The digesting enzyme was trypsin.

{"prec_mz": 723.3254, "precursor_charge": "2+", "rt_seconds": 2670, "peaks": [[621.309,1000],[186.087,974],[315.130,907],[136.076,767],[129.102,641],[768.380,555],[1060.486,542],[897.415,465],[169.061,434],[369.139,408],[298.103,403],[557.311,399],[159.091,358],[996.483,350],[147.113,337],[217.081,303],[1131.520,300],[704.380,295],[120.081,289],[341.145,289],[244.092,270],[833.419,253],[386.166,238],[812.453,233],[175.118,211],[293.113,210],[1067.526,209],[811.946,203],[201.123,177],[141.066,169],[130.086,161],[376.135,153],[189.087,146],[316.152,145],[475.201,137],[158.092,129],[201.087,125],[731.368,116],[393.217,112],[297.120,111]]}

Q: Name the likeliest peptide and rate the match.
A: ANEAYEFPMM[Oxidation]VK
ID confidence: highly likely
Other contenders: ANEAYEFPM[Oxidation]MVK (less likely)
Too few site-determining ions to place the modification firmly.

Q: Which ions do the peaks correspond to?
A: 120.08 -> imm(F), 129.10 -> y1-H2O, 130.09 -> y1-NH3, 136.08 -> imm(Y), 147.11 -> y1, 158.09 -> a2, 169.06 -> b2-NH3, 186.09 -> b2, 201.09 -> int. EA, 244.09 -> int. NE, 293.11 -> int. YE, 297.12 -> b3-H2O, 298.10 -> b3-NH3, 315.13 -> b3, 369.14 -> b4-NH3, 376.14 -> int. PMM[Oxidation], 386.17 -> b4, 393.22 -> y3, 475.20 -> int. PMM[Oxidation]V, 557.31 -> y5-CH4SO, 621.31 -> y5, 704.38 -> y6-CH4SO, 768.38 -> y6, 833.42 -> y7-CH4SO, 897.42 -> y7, 996.48 -> y8-CH4SO, 1060.49 -> y8, 1067.53 -> y9-CH4SO, 1131.52 -> y9

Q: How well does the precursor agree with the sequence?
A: Expected m/z 723.3256; deviation -0.3 ppm.

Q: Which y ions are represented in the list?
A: y1, y3, y5, y6, y7, y8 and y9.

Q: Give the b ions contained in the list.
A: b2, b3 and b4.